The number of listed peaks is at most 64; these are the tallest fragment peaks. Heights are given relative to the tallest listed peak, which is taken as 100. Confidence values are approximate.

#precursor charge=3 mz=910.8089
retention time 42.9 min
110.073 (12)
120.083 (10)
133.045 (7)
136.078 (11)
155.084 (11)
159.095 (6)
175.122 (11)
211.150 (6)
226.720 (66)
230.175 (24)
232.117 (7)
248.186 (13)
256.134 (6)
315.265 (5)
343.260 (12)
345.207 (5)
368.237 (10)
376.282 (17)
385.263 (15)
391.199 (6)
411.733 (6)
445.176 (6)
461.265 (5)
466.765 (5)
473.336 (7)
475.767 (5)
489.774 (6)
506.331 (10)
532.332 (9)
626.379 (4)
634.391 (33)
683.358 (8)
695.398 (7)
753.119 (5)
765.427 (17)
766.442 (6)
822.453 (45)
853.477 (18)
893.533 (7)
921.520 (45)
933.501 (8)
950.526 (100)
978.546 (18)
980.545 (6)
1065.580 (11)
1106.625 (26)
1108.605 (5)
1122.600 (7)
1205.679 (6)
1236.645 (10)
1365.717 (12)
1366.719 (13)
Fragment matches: 175.122 -> y1, 385.263 -> y3, 532.332 -> y4, 695.398 -> y5, 853.477 -> y7, 950.526 -> y8, 475.767 -> y8++, 1106.625 -> y10, 1205.679 -> y11, 683.358 -> y12++, 343.260 -> b1, 506.331 -> b2, 634.391 -> b3, 765.427 -> b4, 822.453 -> b5, 921.520 -> b6, 978.546 -> b7, 1065.580 -> b8, 1122.600 -> b9, 1236.645 -> b10, 368.237 -> y3-NH3, 933.501 -> y8-NH3, 466.765 -> y8-H2O++, 315.265 -> a1, 893.533 -> a6, 1365.717 -> prec++, 155.084 -> int. PG, 211.150 -> int. PL, 256.134 -> int. PGT, 120.083 -> Imm-F, 133.045 -> Imm-C(cam), 136.078 -> Imm-Y, 230.175 -> tag ion, 766.442 -> b4 isotope
Call: (+229.16)-LYQMGVGSGNEC(+57.02)VGVPGTYFPLR
Reliability: very high, 99%
PTMs: a TMT 6/10/11-plex tag on the N-terminus and carbamidomethylation on C12; Elemental formula: C119[13C]4H189N30[15N]O35S2; Explained intensity: 73%; Backbone bonds with an ion: 19 of 22; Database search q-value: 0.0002; Order not shown by the fragments: G14-V15, G17-T18, P21-L22

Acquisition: Organism: Arabidopsis thaliana. Recorded for this sample: material: whole seedlings. Digest: trypsin. Fragmentation: HCD; instrument: Q Exactive.